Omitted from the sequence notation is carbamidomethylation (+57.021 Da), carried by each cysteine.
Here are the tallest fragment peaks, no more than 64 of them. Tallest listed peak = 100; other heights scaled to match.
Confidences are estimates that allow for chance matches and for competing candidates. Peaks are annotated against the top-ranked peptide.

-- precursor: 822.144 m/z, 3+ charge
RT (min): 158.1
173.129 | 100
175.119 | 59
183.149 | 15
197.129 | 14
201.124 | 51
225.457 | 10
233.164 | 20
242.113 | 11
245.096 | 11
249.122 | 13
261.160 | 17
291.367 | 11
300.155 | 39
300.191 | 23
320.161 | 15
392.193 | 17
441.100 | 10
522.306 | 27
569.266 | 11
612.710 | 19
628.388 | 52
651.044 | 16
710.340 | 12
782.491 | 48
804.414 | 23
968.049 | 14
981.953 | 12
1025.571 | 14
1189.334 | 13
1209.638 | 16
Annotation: y1+ +R = 175.119; y7+ = 782.491; y11++ = 628.388; b2+ +TV = 201.124; b3+ +V = 300.191; b11+ = 1209.638; a2+ = 173.129; PV internal = 197.129; LF-CO internal = 233.164; LF internal = 261.160
Proposed peptide: TVVVDDRIPVDLFGRPLLVNAR [60%]

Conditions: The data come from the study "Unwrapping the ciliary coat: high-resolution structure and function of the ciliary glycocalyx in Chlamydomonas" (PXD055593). The sample was prepared from Chlamydomonas reinhardtii. The study characterises the ciliary glycocalyx of Chlamydomonas reinhardtii, whose main component is the mucin-like glycoprotein FMG1B, using cryo-EM, cryo-ET and proteomics, and compares wild type with fmg1b and fmg1a-fmg1b mutants. The runs deposited here are in-source CID LC-MS/MS analyses of isolated cilia from the wild-type strain, used to identify N-glycosites of FMG1B. Conditions of this sample: strain: M32; genotype: wild type; material: isolated cilia. Proteins were proteolysed with trypsin. Mass spectrometer Q Exactive HF, fragmentation HCD.